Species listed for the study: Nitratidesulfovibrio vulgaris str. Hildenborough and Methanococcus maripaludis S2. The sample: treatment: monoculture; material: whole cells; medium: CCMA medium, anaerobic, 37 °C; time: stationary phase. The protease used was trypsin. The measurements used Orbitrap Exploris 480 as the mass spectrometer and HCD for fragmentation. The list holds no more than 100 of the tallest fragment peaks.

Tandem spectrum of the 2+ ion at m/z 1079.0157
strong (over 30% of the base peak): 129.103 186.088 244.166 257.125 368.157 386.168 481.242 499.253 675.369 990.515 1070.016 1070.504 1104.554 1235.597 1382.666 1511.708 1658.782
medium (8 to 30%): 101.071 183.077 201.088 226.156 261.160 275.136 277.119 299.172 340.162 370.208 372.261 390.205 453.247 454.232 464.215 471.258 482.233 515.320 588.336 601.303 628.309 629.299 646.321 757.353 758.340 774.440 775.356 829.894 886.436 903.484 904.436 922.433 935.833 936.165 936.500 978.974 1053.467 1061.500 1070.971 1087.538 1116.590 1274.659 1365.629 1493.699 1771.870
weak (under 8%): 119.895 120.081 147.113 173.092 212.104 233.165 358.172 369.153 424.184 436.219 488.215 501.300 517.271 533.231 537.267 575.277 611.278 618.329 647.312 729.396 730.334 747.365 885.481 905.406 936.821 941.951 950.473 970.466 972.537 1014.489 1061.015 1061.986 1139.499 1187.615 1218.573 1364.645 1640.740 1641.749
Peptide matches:
  EAGQLFEFMNSEVSSEKPK (99%)
Modified residues: none
Calculated monoisotopic mass: 2156.0096 Da
Mass error: +3.4 ppm
Intensity explained: 80%
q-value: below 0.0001
Fragment assignments:
- y(1), 147.113
- y(2), 244.166
- y(3), 372.261
- y(4), 501.300
- y(5), 588.336
- y(6), 675.369
- y(7), 774.440
- y(8), 903.484
- y(9), 990.515
- y(10), 1104.554
- y(11), 1235.597
- y(12), 1382.666
- y(13), 1511.708
- y(14), 1658.782
- y(14)^2, 829.894
- y(15), 1771.870
- y(15)^2, 886.436
- y(17)^2, 978.974
- y(18)^2, 1014.489
- b(2), 201.088
- b(4), 386.168
- b(5), 499.253
- b(6), 646.321
- b(8), 922.433
- b(9), 1053.467
- y(1)-H2O, 129.103
- y(2)-H2O, 226.156
- y(10)-NH3, 1087.538
- y(11)-NH3, 1218.573
- y(12)-H2O, 1364.645
- y(12)-NH3, 1365.629
- y(13)-H2O, 1493.699
- y(14)-NH3, 1641.749
- y(16)-NH3^2, 941.951
- y(17)-NH3^2, 970.466
- b(2)-H2O, 183.077
- b(4)-H2O, 368.157
- b(5)-H2O, 481.242
- b(6)-H2O, 628.309
- b(6)-NH3, 629.299
- b(7)-H2O, 757.353
- b(7)-NH3, 758.340
- b(8)-NH3, 905.406
- a(2), 173.092
- a(4), 358.172
- a(5), 471.258
- a(6), 618.329
- p-H2O^2, 1070.016
- p-NH3^2, 1070.504
- internal GQ, 186.088
- internal LF-CO, 233.165
- internal AGQ, 257.125
- internal LF, 261.160
- internal FE, 277.119
- internal GQL, 299.172
- internal AGQL, 370.208
- internal LFE, 390.205
- imm. Q, 101.071
- imm. F, 120.081